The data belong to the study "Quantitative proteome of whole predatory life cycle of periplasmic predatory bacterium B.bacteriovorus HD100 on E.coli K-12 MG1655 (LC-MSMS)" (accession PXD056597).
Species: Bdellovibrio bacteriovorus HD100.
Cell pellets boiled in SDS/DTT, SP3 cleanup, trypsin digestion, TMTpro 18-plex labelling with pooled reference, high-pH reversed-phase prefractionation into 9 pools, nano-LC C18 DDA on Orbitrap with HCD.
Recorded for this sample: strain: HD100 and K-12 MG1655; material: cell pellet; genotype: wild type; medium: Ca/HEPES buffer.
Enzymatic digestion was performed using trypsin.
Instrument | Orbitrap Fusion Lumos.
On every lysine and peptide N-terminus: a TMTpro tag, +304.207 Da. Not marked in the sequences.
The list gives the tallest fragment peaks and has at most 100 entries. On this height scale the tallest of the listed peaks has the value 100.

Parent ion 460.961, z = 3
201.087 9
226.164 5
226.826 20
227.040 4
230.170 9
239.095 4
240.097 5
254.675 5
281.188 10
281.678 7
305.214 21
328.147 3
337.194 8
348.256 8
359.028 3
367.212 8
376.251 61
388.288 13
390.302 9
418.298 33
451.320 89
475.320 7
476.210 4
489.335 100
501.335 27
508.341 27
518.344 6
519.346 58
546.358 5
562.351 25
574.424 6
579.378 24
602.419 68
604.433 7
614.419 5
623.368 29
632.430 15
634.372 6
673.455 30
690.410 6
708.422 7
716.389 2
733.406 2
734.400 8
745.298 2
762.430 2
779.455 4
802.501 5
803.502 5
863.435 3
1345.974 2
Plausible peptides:
- AILAEQK (50%)
- ALLAEQK (50%)
These differ only by I and L, which have the same mass.
Fragment matches for the leading candidate: 451.320 (y1), 226.164 (y1 2+), 579.378 (y2), 708.422 (y3), 779.455 (y4), 376.251 (b1), 489.335 (b2), 602.419 (b3), 673.455 (b4), 802.501 (b5), 562.351 (y2-NH3), 281.678 (y2-NH3 2+), 690.410 (y3-H2O), 762.430 (y4-NH3), 348.256 (a1), 574.424 (a3), 201.087 (AE internal), 305.214 (cleaved tag)